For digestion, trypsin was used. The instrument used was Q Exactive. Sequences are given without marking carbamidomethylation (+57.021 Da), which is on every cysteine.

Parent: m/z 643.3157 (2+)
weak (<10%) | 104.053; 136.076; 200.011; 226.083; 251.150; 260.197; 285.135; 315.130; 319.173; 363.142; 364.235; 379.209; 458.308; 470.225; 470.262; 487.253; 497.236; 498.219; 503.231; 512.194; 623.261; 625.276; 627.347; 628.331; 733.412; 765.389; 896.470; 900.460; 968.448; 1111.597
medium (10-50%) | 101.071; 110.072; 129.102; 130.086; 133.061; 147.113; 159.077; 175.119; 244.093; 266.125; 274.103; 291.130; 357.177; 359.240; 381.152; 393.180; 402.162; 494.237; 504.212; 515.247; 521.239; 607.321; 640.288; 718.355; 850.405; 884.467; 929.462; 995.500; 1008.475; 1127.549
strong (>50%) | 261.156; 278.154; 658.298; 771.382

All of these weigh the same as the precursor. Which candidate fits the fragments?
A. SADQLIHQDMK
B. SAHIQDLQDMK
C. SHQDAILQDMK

Option A.

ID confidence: almost certain
Ion assignments: 147.113 y1 | 278.154 y2 | 393.180 y3 | 521.239 y4 | 658.298 y5 | 771.382 y6 | 884.467 y7 | 1127.549 y9 | 159.077 b2 | 274.103 b3 | 402.162 b4 | 515.247 b5 | 628.331 b6 | 765.389 b7 | 1008.475 b9 | 129.102 y1-H2O | 130.086 y1-NH3 | 503.231 y4-H2O | 504.212 y4-NH3 | 640.288 y5-H2O | 995.500 y8-NH3 | 497.236 b5-H2O | 498.219 b5-NH3 | 487.253 a5 | 244.093 int(DQ) | 251.150 int(IH) | 266.125 int(HQ) | 315.130 int(ADQ) | 357.177 int(DQL) | 364.235 int(LIH) | 379.209 int(IHQ) | 381.152 int(HQD) | 470.262 int(DQLI) | 494.237 int(IHQD) | 512.194 int(HQDM) | 101.071 Imm-Q | 104.053 Imm-M | 110.072 Imm-H